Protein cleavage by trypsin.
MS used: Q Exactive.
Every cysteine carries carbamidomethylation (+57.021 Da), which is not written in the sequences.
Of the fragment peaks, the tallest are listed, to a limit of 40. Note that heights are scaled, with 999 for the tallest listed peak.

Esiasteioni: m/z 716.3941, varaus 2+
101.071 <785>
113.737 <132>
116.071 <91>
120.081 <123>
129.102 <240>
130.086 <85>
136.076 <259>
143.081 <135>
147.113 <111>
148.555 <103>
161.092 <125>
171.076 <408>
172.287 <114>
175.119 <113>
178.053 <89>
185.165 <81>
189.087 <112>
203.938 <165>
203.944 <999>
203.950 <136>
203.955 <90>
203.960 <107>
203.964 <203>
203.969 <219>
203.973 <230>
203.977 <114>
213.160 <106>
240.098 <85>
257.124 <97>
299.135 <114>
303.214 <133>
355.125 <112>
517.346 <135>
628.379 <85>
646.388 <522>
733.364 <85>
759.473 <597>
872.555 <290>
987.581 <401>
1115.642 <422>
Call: STQQDLIETIRK
Reliability: confident
PTMs: none | Monoisotopic mass: 1430.7729 Da | Precursor mass error: +0.5 ppm | Matched intensity: 55% | Observed mass: 1430.774 Da | Stretches of unproven order: S1-T2, T9-I10
Annotation:
101.071 <785> immonium Q
113.737 <132> unassigned
116.071 <91> unassigned
120.081 <123> unassigned
129.102 <240> y1-H2O
130.086 <85> y1-NH3
136.076 <259> unassigned
143.081 <135> unassigned
147.113 <111> y1
148.555 <103> unassigned
161.092 <125> a2
171.076 <408> b2-H2O
172.287 <114> unassigned
175.119 <113> unassigned
178.053 <89> unassigned
185.165 <81> unassigned
189.087 <112> b2
203.938 <165> unassigned
203.944 <999> unassigned
203.950 <136> unassigned
203.955 <90> unassigned
203.960 <107> unassigned
203.964 <203> unassigned
203.969 <219> unassigned
203.973 <230> unassigned
203.977 <114> unassigned
213.160 <106> unassigned
240.098 <85> unassigned
257.124 <97> QQ internal
299.135 <114> b3-H2O
303.214 <133> y2
355.125 <112> unassigned
517.346 <135> y4
628.379 <85> y5-H2O
646.388 <522> y5
733.364 <85> unassigned
759.473 <597> y6
872.555 <290> y7
987.581 <401> y8
1115.642 <422> y9